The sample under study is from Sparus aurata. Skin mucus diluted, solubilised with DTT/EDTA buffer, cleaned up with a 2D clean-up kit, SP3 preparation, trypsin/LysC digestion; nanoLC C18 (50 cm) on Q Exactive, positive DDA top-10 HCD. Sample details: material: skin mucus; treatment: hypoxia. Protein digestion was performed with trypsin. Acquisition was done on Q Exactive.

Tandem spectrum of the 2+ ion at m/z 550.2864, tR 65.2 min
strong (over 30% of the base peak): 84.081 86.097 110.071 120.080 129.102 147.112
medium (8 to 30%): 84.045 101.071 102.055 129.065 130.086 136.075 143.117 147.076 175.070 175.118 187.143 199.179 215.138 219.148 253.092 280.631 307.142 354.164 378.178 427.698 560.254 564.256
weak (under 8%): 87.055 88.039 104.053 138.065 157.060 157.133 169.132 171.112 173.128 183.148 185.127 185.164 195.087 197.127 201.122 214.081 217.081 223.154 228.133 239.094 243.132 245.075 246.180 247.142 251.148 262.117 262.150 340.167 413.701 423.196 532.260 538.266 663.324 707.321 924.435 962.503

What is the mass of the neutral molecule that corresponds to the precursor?
By the relation M = (m/z − 1.00728) × 2, M is 1098.558 Da.

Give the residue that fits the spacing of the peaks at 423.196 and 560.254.
The separation is 137.058, consistent with histidine (H) at residue mass 137.059.

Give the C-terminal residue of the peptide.
Lysine (K).

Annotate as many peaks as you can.
84.081 -> imm(K-NH3), 86.097 -> imm(L/I), 88.039 -> imm(D), 110.071 -> imm(H), 120.080 -> imm(F), 129.102 -> y1-H2O, 130.086 -> y1-NH3, 143.117 -> LG-CO internal, 147.112 -> y1, 171.112 -> LG internal, 195.087 -> GH internal, 219.148 -> FV-CO internal, 246.180 -> y2, 247.142 -> FV internal, 253.092 -> b2, 262.150 -> y4-NH3++, 280.631 -> b5++, 354.164 -> b6++, 423.196 -> b4, 427.698 -> b7++, 532.260 -> a5, 560.254 -> b5, 707.321 -> b6, 962.503 -> y8

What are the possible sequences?
* HDLGHFFVK	99%

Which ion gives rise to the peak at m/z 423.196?
m/z 423.196: b4, the first 4 residues (HDLG), charge 1+.